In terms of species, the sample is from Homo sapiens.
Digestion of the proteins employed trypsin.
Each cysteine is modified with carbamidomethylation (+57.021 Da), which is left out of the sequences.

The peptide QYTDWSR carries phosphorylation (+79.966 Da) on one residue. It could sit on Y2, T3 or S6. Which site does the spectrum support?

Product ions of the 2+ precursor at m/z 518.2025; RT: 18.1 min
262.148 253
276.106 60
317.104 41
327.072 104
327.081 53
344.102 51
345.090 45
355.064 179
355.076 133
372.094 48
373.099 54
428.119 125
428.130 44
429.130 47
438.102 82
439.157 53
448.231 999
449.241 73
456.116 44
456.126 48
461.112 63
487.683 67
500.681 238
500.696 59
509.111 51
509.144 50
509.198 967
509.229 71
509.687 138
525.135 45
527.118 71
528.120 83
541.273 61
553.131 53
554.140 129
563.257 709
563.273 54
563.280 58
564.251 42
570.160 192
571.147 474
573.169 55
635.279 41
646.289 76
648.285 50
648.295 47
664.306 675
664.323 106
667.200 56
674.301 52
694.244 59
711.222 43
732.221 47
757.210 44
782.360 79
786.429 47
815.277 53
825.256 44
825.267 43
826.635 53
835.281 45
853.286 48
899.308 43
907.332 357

A modification at Y2 accounts for b2 at 372.094 and y5 at 664.306, whereas one at T3 does not. y3 at 448.231, y4 at 563.257 and y5 at 664.306: consistent with Y2, not with S6. The peptide is QY[Phospho]TDWSR; the site is Y2.

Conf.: 99%
Annotation: 262.148 (y2), 448.231 (y3), 563.257 (y4), 664.306 (y5), 907.332 (y6), 372.094 (b2), 646.289 (y5-H2O), 355.064 (b2-NH3), 456.116 (b3-NH3), 570.160 (b4-H2O), 571.147 (b4-NH3), 757.210 (b5-NH3), 344.102 (a2), 509.198 (prec-H2O(2+)), 509.687 (prec-NH3(2+))